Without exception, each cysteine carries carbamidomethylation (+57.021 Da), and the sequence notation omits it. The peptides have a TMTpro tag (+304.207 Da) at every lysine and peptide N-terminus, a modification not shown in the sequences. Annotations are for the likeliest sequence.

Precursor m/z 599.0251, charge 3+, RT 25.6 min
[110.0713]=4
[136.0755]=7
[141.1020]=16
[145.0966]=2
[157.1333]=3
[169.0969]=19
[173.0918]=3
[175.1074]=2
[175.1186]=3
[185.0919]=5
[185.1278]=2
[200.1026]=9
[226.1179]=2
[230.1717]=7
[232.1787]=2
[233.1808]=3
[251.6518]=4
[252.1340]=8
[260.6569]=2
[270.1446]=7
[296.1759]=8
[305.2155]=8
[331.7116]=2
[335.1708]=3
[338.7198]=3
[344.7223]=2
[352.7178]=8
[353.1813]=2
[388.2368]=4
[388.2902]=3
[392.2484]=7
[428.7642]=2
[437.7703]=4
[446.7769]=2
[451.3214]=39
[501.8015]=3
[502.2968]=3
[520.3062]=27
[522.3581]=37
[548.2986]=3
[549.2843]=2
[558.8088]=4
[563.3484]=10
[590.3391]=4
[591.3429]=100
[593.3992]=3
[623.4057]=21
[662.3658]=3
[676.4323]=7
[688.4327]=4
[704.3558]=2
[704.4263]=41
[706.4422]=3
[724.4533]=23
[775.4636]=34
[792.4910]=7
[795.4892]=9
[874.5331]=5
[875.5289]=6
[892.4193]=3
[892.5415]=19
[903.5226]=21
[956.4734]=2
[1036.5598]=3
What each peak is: 451.3214 y1 +K | 522.3581 y2 +A | 623.4057 y3 +T | 724.4533 y4 +T | 795.4892 y5 +A | 892.5415 y6 +P | 446.7769 y6^2 | 392.2484 b1 +S | 520.3062 b2 +Q | 591.3429 b3 +A | 704.4263 b4 +I | 775.4636 b5 +A | 903.5226 b6 +Q | 706.4422 y4-H2O | 874.5331 y6-H2O | 437.7703 y6-H2O^2 | 501.8015 y7-H2O^2 | 502.2968 b2-H2O | 563.3484 a3 | 676.4323 a4 | 875.5289 a6 | 141.1020 internal PA-CO | 145.0966 internal AT-CO | 157.1333 internal AI-CO | 169.0969 internal PA | 173.0918 internal AT | 185.1278 internal AI | 200.1026 internal QA | 226.1179 internal QP | 252.1340 internal PAT-H2O | 270.1446 internal PAT | 305.2155 tag ion
What it could be:
1. SQAIAQPATTAK: 99%
Formula: C66[13C]14H137N17[15N]4O24
Precursor error: +2.1 ppm
Backbone bonds with an ion: 11 of 11
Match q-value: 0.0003
From protein: Alpha-ketoglutarate-dependent dioxygenase alkB homolog 3 (ALKBH3, Q96Q83)
Residues: 20-31
Species: Homo sapiens
Neutral mass: 1794.053 Da

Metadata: Origin (species): Homo sapiens. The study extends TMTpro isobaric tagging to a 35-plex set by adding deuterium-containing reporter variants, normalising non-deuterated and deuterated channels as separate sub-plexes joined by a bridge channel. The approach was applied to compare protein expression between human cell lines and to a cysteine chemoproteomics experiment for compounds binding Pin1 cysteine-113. Cell lysis in 8 M urea/EPPS, reduction (TCEP), alkylation (iodoacetamide), chloroform-methanol precipitation, Lys-C/trypsin digestion, TMTpro/TMTproD labelling with bridge channel, pooling, Sep-Pak desalting; Orbitrap Exploris 480 / Eclipse LC-MS/MS. Digested with trypsin. Acquired with HCD fragmentation.